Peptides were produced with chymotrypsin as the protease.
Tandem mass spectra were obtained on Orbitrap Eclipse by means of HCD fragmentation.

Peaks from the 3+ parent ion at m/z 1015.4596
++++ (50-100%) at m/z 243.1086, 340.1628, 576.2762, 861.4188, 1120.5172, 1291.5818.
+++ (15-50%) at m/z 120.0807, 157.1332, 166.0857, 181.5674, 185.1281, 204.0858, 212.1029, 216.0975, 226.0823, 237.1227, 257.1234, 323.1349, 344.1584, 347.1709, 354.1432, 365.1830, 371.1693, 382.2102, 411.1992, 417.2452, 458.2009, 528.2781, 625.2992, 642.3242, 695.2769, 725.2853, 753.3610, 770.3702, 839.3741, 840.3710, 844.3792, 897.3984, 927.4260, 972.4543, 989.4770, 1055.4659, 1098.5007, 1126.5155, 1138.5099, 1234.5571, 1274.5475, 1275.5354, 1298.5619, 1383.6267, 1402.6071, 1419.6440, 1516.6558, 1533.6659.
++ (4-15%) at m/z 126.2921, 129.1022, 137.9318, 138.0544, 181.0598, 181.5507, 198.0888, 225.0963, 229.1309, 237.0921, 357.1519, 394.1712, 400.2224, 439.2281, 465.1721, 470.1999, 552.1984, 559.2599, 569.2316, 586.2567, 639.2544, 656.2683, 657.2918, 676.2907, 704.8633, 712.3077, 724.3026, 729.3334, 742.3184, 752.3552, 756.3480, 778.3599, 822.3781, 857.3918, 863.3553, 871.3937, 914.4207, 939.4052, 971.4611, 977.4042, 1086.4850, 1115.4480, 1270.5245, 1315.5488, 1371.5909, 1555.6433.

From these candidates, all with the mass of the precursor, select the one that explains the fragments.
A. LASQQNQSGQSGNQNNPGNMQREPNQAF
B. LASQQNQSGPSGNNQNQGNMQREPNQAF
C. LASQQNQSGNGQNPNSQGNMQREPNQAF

Final answer: B, LASQQNQSGPSGNNQNQGNMQREPNQAF.

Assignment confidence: 99%
Interpreted peaks:
120.0807,imm(F)
157.1332,a2
166.0857,y1
185.1281,b2
198.0888,internal SQ-H2O
212.1029,internal PN
216.0975,internal SQ
229.1309,internal QQ-CO
237.1227,y2
243.1086,internal QN
257.1234,internal QQ
340.1628,internal PNQ
344.1584,internal SQQ
347.1709,y3-H2O
357.1519,internal NNQ
365.1830,y3
371.1693,internal QQN
382.2102,b4-H2O
400.2224,b4
411.1992,internal PNQA
458.2009,internal SQQN
470.1999,internal PSGNN
528.2781,b5
559.2599,y5-NH3
576.2762,y5
625.2992,b6-NH3
642.3242,b6
752.3552,b7-H2O
753.3610,b7-NH3
770.3702,b7
822.3781,y14-H2O 2+
840.3710,b8-NH3
844.3792,y7-NH3
861.4188,y7
897.3984,b9-NH3
914.4207,b9
971.4611,y8-H2O
972.4543,y8-NH3
989.4770,y8
1098.5007,b11
1120.5172,y9
1138.5099,b12-NH3
1234.5571,y10
1274.5475,y11-NH3
1291.5818,y11
1383.6267,b14
1402.6071,y12-NH3
1419.6440,y12
1516.6558,y13-NH3
1533.6659,y13